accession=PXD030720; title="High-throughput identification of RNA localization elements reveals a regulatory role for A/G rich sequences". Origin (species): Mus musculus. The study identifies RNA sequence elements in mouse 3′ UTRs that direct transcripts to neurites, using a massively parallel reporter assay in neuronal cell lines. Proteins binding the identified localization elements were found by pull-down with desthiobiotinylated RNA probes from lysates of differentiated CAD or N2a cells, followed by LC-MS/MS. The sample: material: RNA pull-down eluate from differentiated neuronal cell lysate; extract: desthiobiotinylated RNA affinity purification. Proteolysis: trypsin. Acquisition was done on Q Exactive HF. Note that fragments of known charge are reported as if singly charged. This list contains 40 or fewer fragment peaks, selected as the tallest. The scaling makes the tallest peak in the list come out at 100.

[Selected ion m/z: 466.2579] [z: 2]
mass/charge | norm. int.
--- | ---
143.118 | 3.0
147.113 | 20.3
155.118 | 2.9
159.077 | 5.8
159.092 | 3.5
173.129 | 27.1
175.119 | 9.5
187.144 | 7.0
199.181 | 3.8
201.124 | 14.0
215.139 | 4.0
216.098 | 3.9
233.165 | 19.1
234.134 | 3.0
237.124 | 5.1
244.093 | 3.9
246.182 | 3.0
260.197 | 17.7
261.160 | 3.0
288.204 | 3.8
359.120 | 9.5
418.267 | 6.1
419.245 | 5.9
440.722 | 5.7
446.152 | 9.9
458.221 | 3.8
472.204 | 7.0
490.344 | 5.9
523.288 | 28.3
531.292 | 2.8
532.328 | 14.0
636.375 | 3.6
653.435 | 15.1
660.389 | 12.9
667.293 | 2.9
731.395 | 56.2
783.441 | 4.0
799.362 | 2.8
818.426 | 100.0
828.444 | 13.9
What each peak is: 147.113 is y(1) | 173.129 is a(2) | 201.124 is b(2) | 216.098 is int(NE-CO) | 244.093 is int(NE) | 260.197 is y(2) | 359.120 is int(NED) | 446.152 is int(SNED) | 472.204 is int(NEDI) | 731.395 is y(6) | 818.426 is y(7)
Assignment: LSNEDILK
Posterior probability: 0.98
Calculated monoisotopic mass: 930.5022 Da
Matched intensity: 57%
Observed mass: 930.501 Da